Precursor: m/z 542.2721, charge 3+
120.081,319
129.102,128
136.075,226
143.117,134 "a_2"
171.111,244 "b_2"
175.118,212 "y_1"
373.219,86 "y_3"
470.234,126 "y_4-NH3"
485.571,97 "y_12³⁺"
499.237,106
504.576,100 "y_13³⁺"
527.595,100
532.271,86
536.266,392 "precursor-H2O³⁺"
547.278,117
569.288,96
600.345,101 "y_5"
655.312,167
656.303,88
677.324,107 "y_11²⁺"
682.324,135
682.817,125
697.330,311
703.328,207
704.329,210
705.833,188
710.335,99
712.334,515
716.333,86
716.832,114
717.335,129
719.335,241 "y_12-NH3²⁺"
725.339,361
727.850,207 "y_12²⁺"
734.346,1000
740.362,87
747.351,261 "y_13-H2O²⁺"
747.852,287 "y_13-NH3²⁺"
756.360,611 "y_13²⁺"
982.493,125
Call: LGTSEIWSIINPTR plus a calcium ion in place of two protons (+37.947 Da), site not determined
Confidence in the match: 0.40
Close rivals: something else, 0.60
Precursor neutral mass: 1623.794 Da

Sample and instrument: The sample material stems from Bacillus atrophaeus ATCC 9372. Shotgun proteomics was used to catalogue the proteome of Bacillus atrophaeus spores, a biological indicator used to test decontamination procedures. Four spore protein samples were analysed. Sample details: strain: ATCC 9372; material: spores; extract: SDS-PAGE single band, trypsin digest. The protein sample was treated with trypsin for digestion. For these measurements the instrument was Q Exactive HF.